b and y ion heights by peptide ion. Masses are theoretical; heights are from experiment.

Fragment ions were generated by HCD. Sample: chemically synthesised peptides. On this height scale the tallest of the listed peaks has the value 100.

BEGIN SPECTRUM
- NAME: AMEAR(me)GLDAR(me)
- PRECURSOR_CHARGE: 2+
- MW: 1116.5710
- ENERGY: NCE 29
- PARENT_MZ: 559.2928
mz abundance label
189.135 6 y1+
203.085 3 b2+
260.172 99 y2+
393.733 16 y7++
545.304 5 y5+
858.414 100 b8+
929.451 5 b9+
END SPECTRUM

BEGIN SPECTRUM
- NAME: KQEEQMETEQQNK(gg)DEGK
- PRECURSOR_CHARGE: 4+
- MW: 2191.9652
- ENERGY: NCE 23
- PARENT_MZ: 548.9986
mz abundance label
204.134 5 y2+
257.161 1 b2+
322.156 16 b5++
333.177 3 y3+
345.674 1 y5++
386.203 4 b3+
387.676 4 b6++
402.696 2 y6++
430.869 6 y10+++
448.204 7 y4+
452.197 9 b7++
466.725 2 y7++
473.883 3 y11+++
502.721 2 b8++
515.246 14 b4+
517.563 11 y12+++
530.755 9 y8++
560.249 3 y13+++
595.276 13 y9++
643.305 56 b5+
645.800 100 y10++
690.342 2 y5+
695.301 1 b11++
710.321 74 y11++
774.345 19 b6+
775.841 43 y12++
804.385 4 y6+
903.388 4 b7+
904.392 1 y14++
932.443 3 y7+
1060.502 3 y8+
END SPECTRUM

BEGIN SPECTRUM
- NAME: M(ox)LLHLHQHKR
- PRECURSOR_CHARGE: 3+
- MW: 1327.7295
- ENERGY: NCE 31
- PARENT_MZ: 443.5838
mz abundance label
175.119 40 y1+
261.127 15 b2+
303.214 13 y2+
353.199 19 y5++
374.211 15 b3+
409.741 32 y6++
440.273 37 y3+
478.270 100 y7++
511.270 4 b4+
534.812 93 y8++
568.331 54 y4+
591.354 29 y9++
624.354 4 b5+
705.390 49 y5+
818.474 29 y6+
END SPECTRUM

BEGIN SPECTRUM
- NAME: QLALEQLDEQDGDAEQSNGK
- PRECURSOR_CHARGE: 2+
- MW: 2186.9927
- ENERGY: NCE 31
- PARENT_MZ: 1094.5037
mz abundance label
147.113 7 y1+
204.134 25 y2+
242.150 74 b2+
313.187 100 b3+
318.177 28 y3+
405.209 61 y4+
426.271 16 b4+
533.268 41 y5+
555.314 28 b5+
662.310 32 y6+
683.372 13 b6+
733.348 56 y7+
796.456 5 b7+
848.374 10 y8+
905.396 60 y9+
911.483 4 b8+
1020.423 42 y10+
1040.526 3 b9+
1148.481 21 y11+
1277.524 26 y12+
1392.551 59 y13+
1505.635 28 y14+
1633.694 15 y15+
1762.736 14 y16+
1875.820 6 y17+
1946.857 5 y18+
END SPECTRUM

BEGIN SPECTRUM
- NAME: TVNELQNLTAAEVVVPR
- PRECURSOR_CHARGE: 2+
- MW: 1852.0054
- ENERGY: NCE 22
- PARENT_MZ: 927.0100
mz abundance label
175.119 2 y1+
201.123 3 b2+
272.172 100 y2+
315.166 5 b3+
371.240 73 y3+
444.209 16 b4+
470.309 22 y4+
557.293 17 b5+
569.377 21 y5+
685.352 11 b6+
698.420 17 y6+
705.409 1 y13++
769.457 24 y7+
799.394 8 b7+
826.952 11 y15++
840.494 29 y8+
912.479 23 b8+
941.541 60 y9+
1013.526 8 b9+
1054.625 15 y10+
1084.563 8 b10+
1155.600 7 b11+
1168.668 30 y11+
1284.643 8 b12+
1296.727 31 y12+
1383.711 9 b13+
1409.811 11 y13+
1482.780 15 b14+
1538.854 3 y14+
1581.848 13 b15+
1652.897 1 y15+
END SPECTRUM

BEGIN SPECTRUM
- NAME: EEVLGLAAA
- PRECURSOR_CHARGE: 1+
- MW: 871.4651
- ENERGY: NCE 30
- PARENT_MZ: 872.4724
mz abundance label
161.092 9 y2+
232.129 14 y3+
259.092 99 b2+
358.161 100 b3+
471.245 13 b4+
515.319 9 y6+
528.266 62 b5+
641.350 29 b6+
712.388 25 b7+
END SPECTRUM